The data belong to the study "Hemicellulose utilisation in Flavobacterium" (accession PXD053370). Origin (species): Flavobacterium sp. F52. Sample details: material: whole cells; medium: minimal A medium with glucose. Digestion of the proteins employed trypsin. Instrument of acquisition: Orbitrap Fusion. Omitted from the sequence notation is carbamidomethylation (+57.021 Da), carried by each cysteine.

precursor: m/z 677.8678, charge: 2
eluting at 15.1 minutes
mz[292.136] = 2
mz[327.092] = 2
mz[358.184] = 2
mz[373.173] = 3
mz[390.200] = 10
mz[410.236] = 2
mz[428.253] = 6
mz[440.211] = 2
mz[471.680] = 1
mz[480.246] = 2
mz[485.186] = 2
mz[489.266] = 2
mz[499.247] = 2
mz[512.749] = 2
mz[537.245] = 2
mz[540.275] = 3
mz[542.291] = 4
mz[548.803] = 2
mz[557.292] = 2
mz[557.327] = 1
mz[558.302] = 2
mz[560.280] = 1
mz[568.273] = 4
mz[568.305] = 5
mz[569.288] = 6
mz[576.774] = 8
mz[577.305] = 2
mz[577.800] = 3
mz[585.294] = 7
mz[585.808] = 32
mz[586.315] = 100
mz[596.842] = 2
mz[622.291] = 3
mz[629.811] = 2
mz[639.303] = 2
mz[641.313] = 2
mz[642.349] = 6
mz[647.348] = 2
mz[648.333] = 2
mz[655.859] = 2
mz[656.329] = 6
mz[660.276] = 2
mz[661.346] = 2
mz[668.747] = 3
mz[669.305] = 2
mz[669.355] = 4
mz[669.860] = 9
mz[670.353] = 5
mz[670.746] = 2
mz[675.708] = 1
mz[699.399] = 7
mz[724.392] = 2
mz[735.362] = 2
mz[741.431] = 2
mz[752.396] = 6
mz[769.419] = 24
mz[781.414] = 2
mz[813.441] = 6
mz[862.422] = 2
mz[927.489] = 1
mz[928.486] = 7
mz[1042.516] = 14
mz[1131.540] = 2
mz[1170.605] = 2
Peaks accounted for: 390.20 -> y3 | 489.27 -> y4 | 586.32 -> y5 | 699.40 -> y6 | 813.44 -> y7 | 927.49 -> y8 | 1042.52 -> y9 | 1170.61 -> y10 | 585.81 -> y10++ | 642.35 -> y11++ | 428.25 -> b4 | 542.29 -> b5 | 656.33 -> b6 | 769.42 -> b7 | 373.17 -> y3-NH3 | 568.31 -> y5-H2O | 569.29 -> y5-NH3 | 512.75 -> y9-H2O++ | 577.31 -> y10-NH3++ | 410.24 -> b4-H2O | 639.30 -> b6-NH3 | 752.40 -> b7-NH3 | 669.36 -> prec-NH3++ | 440.21 -> PVNE internal
Putative peptide: ALKDNNIPVNEK
Estimated probability: 99%
Calculated mass: 1353.7252 Da; Error: -3.1 ppm; Share of listed intensity explained: 71%; Cleavages seen: 9 of 11; Measured neutral mass: 1353.721 Da